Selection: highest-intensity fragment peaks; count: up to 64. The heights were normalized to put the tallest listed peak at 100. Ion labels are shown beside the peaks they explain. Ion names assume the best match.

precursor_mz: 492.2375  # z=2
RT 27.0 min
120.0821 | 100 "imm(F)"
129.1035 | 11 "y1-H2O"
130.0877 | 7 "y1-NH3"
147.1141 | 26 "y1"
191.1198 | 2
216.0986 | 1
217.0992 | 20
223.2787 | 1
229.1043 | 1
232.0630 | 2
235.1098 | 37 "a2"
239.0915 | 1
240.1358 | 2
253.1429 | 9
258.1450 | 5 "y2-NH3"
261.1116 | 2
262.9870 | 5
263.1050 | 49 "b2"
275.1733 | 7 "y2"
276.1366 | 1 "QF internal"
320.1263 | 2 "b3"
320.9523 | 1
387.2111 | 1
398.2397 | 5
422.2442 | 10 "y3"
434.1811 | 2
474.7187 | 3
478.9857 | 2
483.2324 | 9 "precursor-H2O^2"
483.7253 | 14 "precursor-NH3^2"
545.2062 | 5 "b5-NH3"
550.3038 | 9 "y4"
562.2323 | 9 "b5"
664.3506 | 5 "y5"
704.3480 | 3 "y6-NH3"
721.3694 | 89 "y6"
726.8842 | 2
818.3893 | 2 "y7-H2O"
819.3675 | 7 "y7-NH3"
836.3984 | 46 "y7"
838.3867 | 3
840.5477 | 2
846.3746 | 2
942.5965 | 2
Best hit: FDGNQFQK
Reliability: firm
Elemental formula: C44H62N12O14
Theoretical neutral mass: 982.4508 Da
Precursor mass error: +9.8 ppm
Bond coverage: 7 of 7
Neutral mass: 982.460 Da
Residues whose order the peaks leave open: none

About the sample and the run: The sample originates from Homo sapiens. Fragmented using HCD.